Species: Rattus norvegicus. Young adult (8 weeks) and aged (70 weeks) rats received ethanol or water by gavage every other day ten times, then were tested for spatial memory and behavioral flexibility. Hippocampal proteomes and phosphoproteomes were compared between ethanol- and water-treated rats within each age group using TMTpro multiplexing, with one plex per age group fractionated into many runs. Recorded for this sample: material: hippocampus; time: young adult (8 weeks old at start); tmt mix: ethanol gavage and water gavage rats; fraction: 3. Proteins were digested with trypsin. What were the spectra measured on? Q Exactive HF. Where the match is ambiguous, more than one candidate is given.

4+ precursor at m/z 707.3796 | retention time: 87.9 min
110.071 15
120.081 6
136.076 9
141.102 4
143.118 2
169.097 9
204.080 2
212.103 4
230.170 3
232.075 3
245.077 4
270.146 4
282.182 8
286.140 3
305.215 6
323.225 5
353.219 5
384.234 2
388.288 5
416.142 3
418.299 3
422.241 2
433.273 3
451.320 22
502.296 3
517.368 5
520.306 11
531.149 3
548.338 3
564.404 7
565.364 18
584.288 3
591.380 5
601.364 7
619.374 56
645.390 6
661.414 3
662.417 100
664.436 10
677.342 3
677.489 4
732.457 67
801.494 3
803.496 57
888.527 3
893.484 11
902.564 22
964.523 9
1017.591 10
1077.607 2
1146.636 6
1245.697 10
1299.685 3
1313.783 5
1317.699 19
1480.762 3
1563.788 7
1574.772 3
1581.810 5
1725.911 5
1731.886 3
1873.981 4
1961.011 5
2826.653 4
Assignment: [+304.2071]-GASVLAVDENGYTPALAC[+57.0215]APNK[+304.2071] (confidence 99%)
PTMs: a TMTpro tag on the N-terminus, carbamidomethylation on C18 and a TMTpro tag on K22
Formula: C111[13C]14H202N28[15N]4O39S
Matched intensity: 83%
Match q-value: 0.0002
Precursor neutral mass: 2825.489 Da
Fragment matches:
  136.076 imm Y
  141.102 internal PA-CO
  169.097 internal PA
  204.080 internal AC[+57.0215]-CO
  212.103 internal PN
  232.075 internal AC[+57.0215]
  245.077 internal DE
  270.146 internal TPA
  282.182 internal PAL
  286.140 internal AVD
  305.215 cleaved tag
  353.219 internal PALA
  416.142 internal DENG
  433.273 b2
  451.320 y1
  502.296 b3-H2O
  520.306 b3
  548.338 y2-NH3
  565.364 y2
  584.288 internal PALAC[+57.0215]A
  591.380 a4
  601.364 b4-H2O
  619.374 b4
  645.390 y3-NH3
  662.417 y3
  732.457 b5
  803.496 b6
  893.484 y5
  902.564 b7
  964.523 y6
  1017.591 b8
  1077.607 y7
  1146.636 b9
  1245.697 y9
  1299.685 b11-H2O
  1317.699 b11
  1480.762 b12
  1563.788 b13-H2O
  1581.810 b13
  1731.886 b15-H2O